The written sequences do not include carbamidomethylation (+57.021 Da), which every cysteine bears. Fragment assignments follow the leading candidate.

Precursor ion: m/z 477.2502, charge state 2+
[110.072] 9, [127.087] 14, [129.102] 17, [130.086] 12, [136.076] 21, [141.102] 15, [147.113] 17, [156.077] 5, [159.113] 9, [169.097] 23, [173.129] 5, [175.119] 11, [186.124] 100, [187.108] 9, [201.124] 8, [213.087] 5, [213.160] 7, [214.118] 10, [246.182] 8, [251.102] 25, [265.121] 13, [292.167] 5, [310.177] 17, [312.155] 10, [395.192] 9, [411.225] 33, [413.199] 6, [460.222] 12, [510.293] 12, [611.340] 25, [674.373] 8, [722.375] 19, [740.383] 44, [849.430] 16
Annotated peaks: 147.11 is y1 +K | 310.18 is y2 +Y | 411.23 is y3 +T | 510.29 is y4 +V | 611.34 is y5 +T | 740.38 is y6 +E | 214.12 is b2 +NV | 129.10 is y1-H2O | 130.09 is y1-NH3 | 292.17 is y2-H2O | 722.38 is y6-H2O | 186.12 is a2 | 173.13 is internal TV-CO | 201.12 is internal TV | 136.08 is immonium Y
Proposed peptide: NVETVTYK
P(correct): 99%
Mods: none
Molecular formula: C42H68N10O15
Error: -0.7 ppm
Matched intensity: 62%
Precursor neutral mass: 952.486 Da
Termini: one end was not made by the enzyme
Order not shown by the fragments: N1-V2

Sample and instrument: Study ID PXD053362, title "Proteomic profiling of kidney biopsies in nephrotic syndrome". The sample was taken from Homo sapiens. Sample details: material: laser-microdissected kidney biopsy tissue (FFPE); clinical group: idiopathic nephrotic syndrome. The enzyme used for digestion was trypsin. Spectra from Orbitrap Exploris 480, fragmentation method HCD.